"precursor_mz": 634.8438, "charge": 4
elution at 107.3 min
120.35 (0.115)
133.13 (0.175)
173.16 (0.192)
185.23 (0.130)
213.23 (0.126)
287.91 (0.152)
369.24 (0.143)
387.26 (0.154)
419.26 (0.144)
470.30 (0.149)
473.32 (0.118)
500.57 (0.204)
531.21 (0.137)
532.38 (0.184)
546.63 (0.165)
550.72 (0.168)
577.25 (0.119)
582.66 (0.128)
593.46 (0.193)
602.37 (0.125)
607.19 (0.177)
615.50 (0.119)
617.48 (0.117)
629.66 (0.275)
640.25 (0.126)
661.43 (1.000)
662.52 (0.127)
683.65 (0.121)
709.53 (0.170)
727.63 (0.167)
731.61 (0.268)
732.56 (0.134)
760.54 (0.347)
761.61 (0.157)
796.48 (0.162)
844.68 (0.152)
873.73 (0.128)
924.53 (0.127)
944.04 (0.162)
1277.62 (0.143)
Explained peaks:
- y3 +MIR, 419.26
- y4 +L, 532.38
- y5 +E, 661.43
- y6 +V, 760.54
- b4, 470.30
- b11, 1277.62
- b13-18^2, 709.53
- y5+i, 662.52
- y6+i, 761.61
Assignment: LQVEHPVTEMITGLDLVELMIR
Posterior probability: 0.98
Next best: none close
Formula: C112H190N28O34S2
Calculated monoisotopic mass: 2535.3441 Da
Precursor mass error: +0.8 ppm
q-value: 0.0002

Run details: Origin (species): Methylorubrum extorquens PA1. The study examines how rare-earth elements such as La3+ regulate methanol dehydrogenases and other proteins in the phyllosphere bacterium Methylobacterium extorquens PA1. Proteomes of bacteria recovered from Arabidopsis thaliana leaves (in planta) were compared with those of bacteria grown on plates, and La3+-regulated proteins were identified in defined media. Sample details: strain: PA1; material: bacterial cells. Digestion was done with trypsin. Tandem mass spectra were obtained on Orbitrap Fusion by means of HCD fragmentation. Fragment masses are of low resolution, good to about 0.5 m/z.